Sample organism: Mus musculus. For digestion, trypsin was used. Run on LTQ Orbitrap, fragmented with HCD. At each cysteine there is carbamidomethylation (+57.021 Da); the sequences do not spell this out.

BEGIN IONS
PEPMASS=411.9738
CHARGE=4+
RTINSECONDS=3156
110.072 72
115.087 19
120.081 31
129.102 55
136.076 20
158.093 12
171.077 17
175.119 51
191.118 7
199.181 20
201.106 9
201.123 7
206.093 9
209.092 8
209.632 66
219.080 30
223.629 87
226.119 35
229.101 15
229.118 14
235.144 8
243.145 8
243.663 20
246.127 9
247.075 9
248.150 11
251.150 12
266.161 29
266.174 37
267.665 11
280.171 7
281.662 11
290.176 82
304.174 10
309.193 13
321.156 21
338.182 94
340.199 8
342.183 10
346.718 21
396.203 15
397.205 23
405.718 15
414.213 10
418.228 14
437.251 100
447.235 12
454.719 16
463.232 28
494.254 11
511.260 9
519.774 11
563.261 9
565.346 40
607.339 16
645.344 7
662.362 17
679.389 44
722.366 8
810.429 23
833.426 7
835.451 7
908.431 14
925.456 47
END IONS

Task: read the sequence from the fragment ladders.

The neutral mass of the precursor (m/z 411.9738, 4+) is 1643.866 Da.

y series from the C-terminal end, starting value H2O + H+ (19.018):
y1 175.119: +156.101 = R
y2 338.182: +163.063 = Y
y3 437.251: +99.069 = V
y4 565.346: +128.095 = K
y5 679.389: +114.043 = N
y6 810.429: +131.040 = M
y7 925.456: +115.027 = D
Step from the final y ion to the whole peptide (MH+): 719.42 = a gap, not read here

Reading from the N-terminal end, the b series starts at a proton (1.007):
b2 266.161: +265.154 = possibly H + K
b4 494.254: +228.093 = possibly D + L/I, or E + V, or M + P, or N + N
b5 607.339: +113.085 = L/I
b7 835.451: +228.112 = possibly D + L/I, or E + V, or M + P

Given the precursor mass, the b ion at 607.339 and the y ion at 925.456 break bonds that are 113.09 apart: L/I

Result: (265.154 Da)(228.093 Da)LLDMNKVYR, incomplete where a mass is shown. Each L may be isoleucine.

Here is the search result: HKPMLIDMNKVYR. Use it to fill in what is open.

- HK: calculated 265.154, observed 265.154
- PM: calculated 228.093, observed 228.093
The peptide's calculated mass is 1643.864 Da.

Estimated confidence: 99%
Marked peaks: 437.251 is y3, 338.182 is y2, 110.072 is H immonium, 175.119 is y1, 925.456 is y7, 679.389 is y5, 565.346 is y4, 219.080 is internal-DM-CO, 266.161 is b2, 463.232 is y7^2, 397.205 is y6-NH3^2, 810.429 is y6, 321.156 is y2-NH3, 136.076 is Y immonium, 662.362 is y5-NH3, 607.339 is b5, 454.719 is y7-NH3^2, 405.718 is y6^2, 229.101 is internal-PM, 908.431 is y7-NH3, 229.118 is internal-ID, 418.228 is b7^2, 158.093 is y1-NH3, 519.774 is y8^2, 494.254 is b4, 248.150 is b2-H2O, 342.183 is internal-PML, 304.174 is b5^2, 201.106 is internal-PM-CO, 247.075 is internal-DM, 511.260 is y8-NH3^2, 340.199 is y5^2, 243.145 is internal-NK, 645.344 is b11-H2O^2, 835.451 is b7, 201.123 is internal-ID-CO